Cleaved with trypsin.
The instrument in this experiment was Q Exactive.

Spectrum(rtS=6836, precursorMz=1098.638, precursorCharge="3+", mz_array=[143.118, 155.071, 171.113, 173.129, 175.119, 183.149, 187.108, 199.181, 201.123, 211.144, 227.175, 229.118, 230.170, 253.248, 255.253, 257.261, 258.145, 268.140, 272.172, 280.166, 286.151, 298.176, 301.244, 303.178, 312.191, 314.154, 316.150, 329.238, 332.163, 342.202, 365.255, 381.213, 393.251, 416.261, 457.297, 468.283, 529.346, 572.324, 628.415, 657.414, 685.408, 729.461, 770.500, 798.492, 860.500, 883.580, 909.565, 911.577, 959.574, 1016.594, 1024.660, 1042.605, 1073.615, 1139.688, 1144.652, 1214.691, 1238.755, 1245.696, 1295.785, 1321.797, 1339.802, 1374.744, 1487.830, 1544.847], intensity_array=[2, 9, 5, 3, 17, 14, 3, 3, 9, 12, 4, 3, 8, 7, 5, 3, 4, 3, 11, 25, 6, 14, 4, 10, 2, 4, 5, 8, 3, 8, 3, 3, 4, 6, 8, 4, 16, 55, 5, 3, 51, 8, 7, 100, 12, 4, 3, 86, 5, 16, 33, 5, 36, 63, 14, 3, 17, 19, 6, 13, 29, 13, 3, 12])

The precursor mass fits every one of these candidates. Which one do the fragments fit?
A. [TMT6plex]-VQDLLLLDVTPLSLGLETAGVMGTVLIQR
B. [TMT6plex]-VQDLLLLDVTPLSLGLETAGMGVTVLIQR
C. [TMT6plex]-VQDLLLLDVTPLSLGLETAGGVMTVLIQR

Result: C, [TMT6plex]-VQDLLLLDVTPLSLGLETAGGVMTVLIQR. Matched b and y ions: 23 for A, 23 for B and 25 for C.

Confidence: firm
Ions assigned: 175.119 y1 | 303.178 y2 | 416.261 y3 | 529.346 y4 | 628.415 y5 | 729.461 y6 | 860.500 y7 | 959.574 y8 | 1016.594 y9 | 1073.615 y10 | 1144.652 y11 | 1245.696 y12 | 1374.744 y13 | 1487.830 y14 | 1544.847 y15 | 329.238 b1 | 457.297 b2 | 572.324 b3 | 685.408 b4 | 798.492 b5 | 911.577 b6 | 1024.660 b7 | 1139.688 b8 | 1238.755 b9 | 1339.802 b10 | 286.151 y2-NH3 | 1321.797 b10-H2O | 301.244 a1 | 657.414 a4 | 770.500 a5 | 883.580 a6 | 143.118 int LG-CO | 171.113 int LG | 173.129 int VT-CO | 183.149 int PL-CO | 199.181 int LL-CO | 201.123 int VT | 211.144 int PL | 227.175 int LL | 229.118 int DL | 258.145 int SLG | 280.166 int VTP-H2O | 298.176 int VTP | 312.191 int TPL | 314.154 int VMT-H2O | 316.150 int DVT | 332.163 int VMT | 342.202 int DLL | 468.283 int PLSLG | 230.170 cleaved tag